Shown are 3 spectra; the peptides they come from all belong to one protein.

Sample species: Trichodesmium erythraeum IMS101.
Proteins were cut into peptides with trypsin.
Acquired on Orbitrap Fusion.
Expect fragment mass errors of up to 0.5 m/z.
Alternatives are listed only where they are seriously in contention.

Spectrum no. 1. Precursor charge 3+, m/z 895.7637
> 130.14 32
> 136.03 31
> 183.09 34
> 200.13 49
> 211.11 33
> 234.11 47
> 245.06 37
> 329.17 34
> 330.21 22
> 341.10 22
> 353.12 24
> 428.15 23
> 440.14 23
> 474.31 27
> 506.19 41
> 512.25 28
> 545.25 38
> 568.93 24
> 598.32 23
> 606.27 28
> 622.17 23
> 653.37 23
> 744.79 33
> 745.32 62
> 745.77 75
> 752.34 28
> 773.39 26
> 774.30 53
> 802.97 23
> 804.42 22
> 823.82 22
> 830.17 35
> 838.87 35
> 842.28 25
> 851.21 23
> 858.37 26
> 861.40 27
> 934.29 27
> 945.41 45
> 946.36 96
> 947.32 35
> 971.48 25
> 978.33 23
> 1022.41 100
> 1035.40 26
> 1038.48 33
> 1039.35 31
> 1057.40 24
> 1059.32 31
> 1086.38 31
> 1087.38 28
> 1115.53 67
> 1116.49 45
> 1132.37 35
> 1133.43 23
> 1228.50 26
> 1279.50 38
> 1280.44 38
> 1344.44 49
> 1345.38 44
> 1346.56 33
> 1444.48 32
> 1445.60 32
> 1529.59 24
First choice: LPVSSNEDEDEELIGIGDEVAQQAK (prob. 99%)
Ion assignments: 474.31 -> y4; 545.25 -> y5; 773.39 -> y7; 945.41 -> y9; 1115.53 -> y11; 1228.50 -> y12; 858.37 -> y16²⁺; 211.11 -> b2; 598.32 -> b6; 842.28 -> b8; 971.48 -> b9; 1086.38 -> b10; 1344.44 -> b12; 200.13 -> y2-H2O; 1035.40 -> y19-H2O²⁺; 183.09 -> a2; 606.27 -> y12-NH3²⁺ or y12-H2O²⁺; 1116.49 -> y11 isotope; 1345.38 -> b12 isotope

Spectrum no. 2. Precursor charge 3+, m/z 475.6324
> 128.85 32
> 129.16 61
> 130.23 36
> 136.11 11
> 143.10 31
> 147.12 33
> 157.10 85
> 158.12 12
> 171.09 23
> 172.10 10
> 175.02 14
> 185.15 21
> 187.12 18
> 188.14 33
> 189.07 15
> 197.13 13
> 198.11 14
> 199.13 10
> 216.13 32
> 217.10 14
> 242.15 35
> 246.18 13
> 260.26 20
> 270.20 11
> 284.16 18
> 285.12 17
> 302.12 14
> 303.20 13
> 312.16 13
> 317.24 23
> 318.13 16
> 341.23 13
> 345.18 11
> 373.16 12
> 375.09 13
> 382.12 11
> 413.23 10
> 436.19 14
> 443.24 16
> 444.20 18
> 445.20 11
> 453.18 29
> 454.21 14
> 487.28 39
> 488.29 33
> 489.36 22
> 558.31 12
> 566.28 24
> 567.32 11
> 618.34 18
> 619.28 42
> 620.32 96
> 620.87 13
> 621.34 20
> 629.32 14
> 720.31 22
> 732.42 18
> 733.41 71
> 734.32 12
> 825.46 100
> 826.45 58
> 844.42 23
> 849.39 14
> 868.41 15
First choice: ALSSIKPVANAIIK (prob. 99%)
Ion assignments: 147.12 -> y1; 260.26 -> y2; 373.16 -> y3; 444.20 -> y4; 558.31 -> y5; 629.32 -> y6; 825.46 -> y8; 413.23 -> y8²⁺; 620.87 -> y12²⁺; 185.15 -> b2; 129.16 -> y1-H2O; 242.15 -> y2-H2O; 341.23 -> b4-H2O; 157.10 -> a2; 826.45 -> y8 isotope

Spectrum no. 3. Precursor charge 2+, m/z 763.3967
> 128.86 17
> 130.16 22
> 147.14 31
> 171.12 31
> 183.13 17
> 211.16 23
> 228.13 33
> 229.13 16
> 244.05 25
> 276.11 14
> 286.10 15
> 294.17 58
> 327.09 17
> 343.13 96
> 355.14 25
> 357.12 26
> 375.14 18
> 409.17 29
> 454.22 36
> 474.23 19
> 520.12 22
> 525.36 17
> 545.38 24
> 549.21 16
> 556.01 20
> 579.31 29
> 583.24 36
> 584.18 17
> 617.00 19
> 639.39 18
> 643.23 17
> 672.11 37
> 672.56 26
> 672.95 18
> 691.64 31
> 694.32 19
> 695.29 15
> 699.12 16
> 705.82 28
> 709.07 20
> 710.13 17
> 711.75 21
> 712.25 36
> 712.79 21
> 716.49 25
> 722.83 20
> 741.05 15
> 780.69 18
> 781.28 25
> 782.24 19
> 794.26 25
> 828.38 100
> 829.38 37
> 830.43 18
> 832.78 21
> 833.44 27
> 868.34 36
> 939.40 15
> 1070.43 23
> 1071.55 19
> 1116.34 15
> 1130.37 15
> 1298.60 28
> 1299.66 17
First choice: VQDLNQPADAVEVK (prob. 99%)
Ion assignments: 147.14 -> y1; 375.14 -> y3; 474.23 -> y4; 545.38 -> y5; 828.38 -> y8; 1070.43 -> y10; 1298.60 -> y12; 228.13 -> b2; 343.13 -> b3; 130.16 -> y1-NH3; 211.16 -> b2-NH3; 829.38 -> y8 isotope; 1071.55 -> y10 isotope; 1299.66 -> y12 isotope

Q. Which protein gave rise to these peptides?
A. Trypsin-co-occurring domain-containing protein (Tery_1734, Q114S8).

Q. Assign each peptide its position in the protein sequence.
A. LPVSSNEDEDEELIGIGDEVAQQAK (47-71), ALSSIKPVANAIIK (77-90), VQDLNQPADAVEVK (92-105).

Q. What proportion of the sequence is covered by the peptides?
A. 38% (53 of 138 residues).